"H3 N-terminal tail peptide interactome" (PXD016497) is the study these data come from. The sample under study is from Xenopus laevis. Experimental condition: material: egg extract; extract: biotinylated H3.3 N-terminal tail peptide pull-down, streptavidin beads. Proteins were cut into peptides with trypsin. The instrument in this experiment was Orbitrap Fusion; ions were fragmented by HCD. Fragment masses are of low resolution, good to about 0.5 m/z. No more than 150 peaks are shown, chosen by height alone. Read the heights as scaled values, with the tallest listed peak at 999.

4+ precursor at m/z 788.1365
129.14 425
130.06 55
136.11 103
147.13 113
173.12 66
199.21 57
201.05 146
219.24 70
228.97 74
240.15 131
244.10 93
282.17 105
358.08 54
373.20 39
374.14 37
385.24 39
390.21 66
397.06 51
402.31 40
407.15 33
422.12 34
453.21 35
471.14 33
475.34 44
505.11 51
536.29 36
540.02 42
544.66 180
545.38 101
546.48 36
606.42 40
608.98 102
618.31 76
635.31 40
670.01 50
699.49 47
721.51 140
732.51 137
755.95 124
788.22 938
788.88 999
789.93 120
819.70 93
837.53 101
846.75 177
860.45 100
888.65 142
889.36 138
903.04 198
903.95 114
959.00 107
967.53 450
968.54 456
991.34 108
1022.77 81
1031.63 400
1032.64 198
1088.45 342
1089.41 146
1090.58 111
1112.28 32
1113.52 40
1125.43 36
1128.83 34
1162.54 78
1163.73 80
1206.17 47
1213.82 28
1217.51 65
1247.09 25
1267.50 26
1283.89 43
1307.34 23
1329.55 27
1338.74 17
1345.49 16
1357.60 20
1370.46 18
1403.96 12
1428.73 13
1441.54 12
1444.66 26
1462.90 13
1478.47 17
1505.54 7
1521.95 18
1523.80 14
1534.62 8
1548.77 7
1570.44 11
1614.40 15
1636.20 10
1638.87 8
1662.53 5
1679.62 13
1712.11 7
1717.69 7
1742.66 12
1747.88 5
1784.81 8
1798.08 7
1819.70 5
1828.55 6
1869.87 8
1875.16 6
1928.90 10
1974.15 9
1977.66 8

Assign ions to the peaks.
967.53	b16^2
129.14	y1-18
1031.63	b17^2
1088.45	y9
903.04	b15^2
544.66	y9^2
846.75	b14^2
1089.41	y9 M+1
201.05	a2
721.51	b12^2
732.51	y18^3
147.13	y1
991.34	y8
136.11	imm Y
608.98	y10^2
837.53	b14-18^2
860.45	y7
244.10	y2-18
618.31	y5
228.97	b2
390.21	y3
505.11	y4
373.20	y3-17
385.24	b3
1444.66	b24^2
1345.49	y11
1441.54	b12

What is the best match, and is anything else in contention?
EVRPNIMDRSNEYSIEKPMEILDQDK [0.98]